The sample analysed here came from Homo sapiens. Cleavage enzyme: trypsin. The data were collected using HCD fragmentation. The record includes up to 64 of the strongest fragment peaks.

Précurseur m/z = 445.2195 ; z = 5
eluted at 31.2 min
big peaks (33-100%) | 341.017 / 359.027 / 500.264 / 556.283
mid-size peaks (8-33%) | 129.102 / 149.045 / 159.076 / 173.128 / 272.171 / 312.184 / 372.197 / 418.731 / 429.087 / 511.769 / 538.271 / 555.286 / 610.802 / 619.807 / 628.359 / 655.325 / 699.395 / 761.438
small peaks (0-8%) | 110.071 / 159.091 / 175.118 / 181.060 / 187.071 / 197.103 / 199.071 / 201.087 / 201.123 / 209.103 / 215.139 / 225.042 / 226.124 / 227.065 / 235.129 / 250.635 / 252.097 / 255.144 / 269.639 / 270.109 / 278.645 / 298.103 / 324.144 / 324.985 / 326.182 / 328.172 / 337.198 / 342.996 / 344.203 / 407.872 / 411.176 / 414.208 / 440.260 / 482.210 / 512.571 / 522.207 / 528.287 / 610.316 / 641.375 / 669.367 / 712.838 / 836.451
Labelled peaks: y1 +R at 175.118 | y2 +P at 272.171 | y4 +PM at 500.264 | y4²⁺ at 250.635 | y5 +K at 628.359 | y6 +A at 699.395 | y7 +H at 836.451 | y7²⁺ at 418.731 | y8²⁺ +W at 511.769 | y9²⁺ +S at 555.286 | y10²⁺ +E at 619.807 | y11²⁺ +A at 655.325 | y12²⁺ +D at 712.838 | b4 at 372.197 | b5²⁺ +P at 235.129 | b6 +S at 556.283 | b6²⁺ at 278.645 | b7 +I at 669.367 | y2-NH3 at 255.144 | y10-H2O²⁺ at 610.802 | b2-NH3 at 197.103 | b5-H2O²⁺ at 226.124 | b6-H2O at 538.271 | b6-H2O²⁺ at 269.639 | b7-H2O²⁺ at 326.182 | a4 at 344.203 | a6 at 528.287 | a7 at 641.375 | GT internal at 159.076 | SI-CO internal at 173.128 | DA internal at 187.071 | AE internal at 201.087 | SI internal at 201.123 | HA internal at 209.103 | WH internal at 324.144 | HAK internal at 337.198 | SWH internal at 411.176 | SWHA internal at 482.210 | Imm-H at 110.071 | Imm-W at 159.091
Best match: GRGTPSIEDAESWHAKPMPR
Confidence in the match: 0.99
Mods: none
Elemental formula: C95H148N30O30S
Theoretical neutral mass: 2221.0698 Da
Matched intensity: 59%
Cleavages seen: 15 of 19
Protein: Transketolase-like protein 1 (TKTL1, P51854)
Location: 219-238